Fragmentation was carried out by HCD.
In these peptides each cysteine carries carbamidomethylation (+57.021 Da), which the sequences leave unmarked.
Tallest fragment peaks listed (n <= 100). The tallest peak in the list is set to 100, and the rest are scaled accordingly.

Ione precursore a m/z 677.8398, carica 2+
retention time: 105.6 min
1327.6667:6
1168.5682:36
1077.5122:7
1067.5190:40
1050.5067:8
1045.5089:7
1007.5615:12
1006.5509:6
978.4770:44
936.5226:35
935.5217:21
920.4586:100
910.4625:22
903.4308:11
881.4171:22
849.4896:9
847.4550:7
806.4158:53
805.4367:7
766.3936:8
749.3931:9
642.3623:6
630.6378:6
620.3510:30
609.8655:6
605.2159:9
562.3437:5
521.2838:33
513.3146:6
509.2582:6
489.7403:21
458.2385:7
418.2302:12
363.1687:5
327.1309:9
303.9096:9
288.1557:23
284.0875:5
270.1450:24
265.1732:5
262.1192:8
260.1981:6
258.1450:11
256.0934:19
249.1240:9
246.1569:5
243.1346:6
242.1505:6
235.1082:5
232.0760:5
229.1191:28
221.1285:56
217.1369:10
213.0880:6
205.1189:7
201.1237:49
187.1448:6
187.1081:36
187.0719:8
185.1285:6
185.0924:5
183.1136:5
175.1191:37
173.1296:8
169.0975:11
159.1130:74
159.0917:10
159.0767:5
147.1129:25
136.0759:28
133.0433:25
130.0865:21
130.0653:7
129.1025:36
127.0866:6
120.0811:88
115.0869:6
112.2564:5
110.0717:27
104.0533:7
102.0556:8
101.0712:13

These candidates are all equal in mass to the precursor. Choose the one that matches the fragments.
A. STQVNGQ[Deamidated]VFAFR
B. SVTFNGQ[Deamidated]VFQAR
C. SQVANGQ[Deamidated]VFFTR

Answer: B
The b and y ions that match come to 1 for A, 11 for B and 1 for C.

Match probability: 0.98
Peak identities: immonium Q = 101.07, immonium F = 120.08, int. GQ[Deamidated]-CO = 159.08, a(2) = 159.11, b(2)-H2O = 169.10, int. VT-CO = 173.13, y(1) = 175.12, int. VT-H2O = 183.11, int. GQ[Deamidated] = 187.07, b(2) = 187.11, int. VT = 201.12, int. TF-CO = 221.13, y(2) = 246.16, int. TF = 249.12, int. FN = 262.12, b(3)-H2O = 270.15, b(3) = 288.16, int. TFN = 363.17, y(4) = 521.28, y(5) = 620.35, y(6) = 749.39, y(7) = 806.42, y(8)-NH3 = 903.43, y(8) = 920.46, y(9)-NH3 = 1050.51, y(9) = 1067.52, y(10) = 1168.57
Further peaks fit a co-eluting peptide: DLFPDGSISSSTK, charge 2, m/z 677.33; its peaks: y(1) = 147.11, b(2) = 229.12, y(5) = 509.26, y(8) = 766.39, y(9) = 881.42, y(10) = 978.48